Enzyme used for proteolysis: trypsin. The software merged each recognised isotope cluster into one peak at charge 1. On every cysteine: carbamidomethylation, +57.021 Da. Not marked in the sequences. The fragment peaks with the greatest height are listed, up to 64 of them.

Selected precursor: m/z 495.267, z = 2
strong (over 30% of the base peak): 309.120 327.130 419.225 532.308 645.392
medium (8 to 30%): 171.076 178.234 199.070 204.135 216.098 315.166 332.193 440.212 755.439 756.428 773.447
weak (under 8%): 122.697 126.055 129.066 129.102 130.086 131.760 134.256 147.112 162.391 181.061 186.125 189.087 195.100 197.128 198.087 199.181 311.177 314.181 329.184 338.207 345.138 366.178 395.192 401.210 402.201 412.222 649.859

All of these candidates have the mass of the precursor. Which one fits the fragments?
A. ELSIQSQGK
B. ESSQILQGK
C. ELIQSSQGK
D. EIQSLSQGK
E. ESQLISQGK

E, i.e. ESQLISQGK.

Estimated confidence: very high
Annotated peaks: 147.112 y1 | 204.135 y2 | 332.193 y3 | 419.225 y4 | 532.308 y5 | 645.392 y6 | 773.447 y7 | 345.138 b3 | 129.102 y1-H2O | 130.086 y1-NH3 | 186.125 y2-H2O | 314.181 y3-H2O | 315.166 y3-NH3 | 401.210 y4-H2O | 402.201 y4-NH3 | 755.439 y7-H2O | 756.428 y7-NH3 | 199.070 b2-H2O | 327.130 b3-H2O | 440.212 b4-H2O | 189.087 a2 | 198.087 internal SQ-H2O | 216.098 internal SQ | 329.184 internal SQL